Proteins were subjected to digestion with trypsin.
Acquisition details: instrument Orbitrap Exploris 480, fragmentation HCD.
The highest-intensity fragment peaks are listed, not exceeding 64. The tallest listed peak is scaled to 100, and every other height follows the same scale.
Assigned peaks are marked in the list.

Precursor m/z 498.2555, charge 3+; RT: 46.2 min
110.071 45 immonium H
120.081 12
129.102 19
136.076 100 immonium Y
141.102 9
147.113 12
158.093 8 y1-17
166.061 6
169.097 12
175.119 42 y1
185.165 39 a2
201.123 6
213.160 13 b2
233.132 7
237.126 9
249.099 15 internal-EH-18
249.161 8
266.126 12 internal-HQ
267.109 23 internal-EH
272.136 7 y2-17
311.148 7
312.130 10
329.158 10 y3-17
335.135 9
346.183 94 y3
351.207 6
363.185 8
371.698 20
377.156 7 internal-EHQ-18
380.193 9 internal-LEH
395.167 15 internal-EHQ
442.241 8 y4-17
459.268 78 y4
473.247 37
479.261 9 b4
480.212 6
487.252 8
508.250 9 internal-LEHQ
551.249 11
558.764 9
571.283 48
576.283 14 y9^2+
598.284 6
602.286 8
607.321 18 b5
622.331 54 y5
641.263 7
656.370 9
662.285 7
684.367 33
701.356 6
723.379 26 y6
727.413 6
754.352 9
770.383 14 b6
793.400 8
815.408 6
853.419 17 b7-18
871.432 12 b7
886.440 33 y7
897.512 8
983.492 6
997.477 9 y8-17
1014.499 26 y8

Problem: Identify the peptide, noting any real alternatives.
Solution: VLEHQYTYIGNR [99%]
Likely also present: VRDAEIMQAAM[+15.9949]DK/3 at m/z 498.57, with y1 147.113; y4 480.212; y5 551.249; b5 571.283; b6 684.367; b7 815.408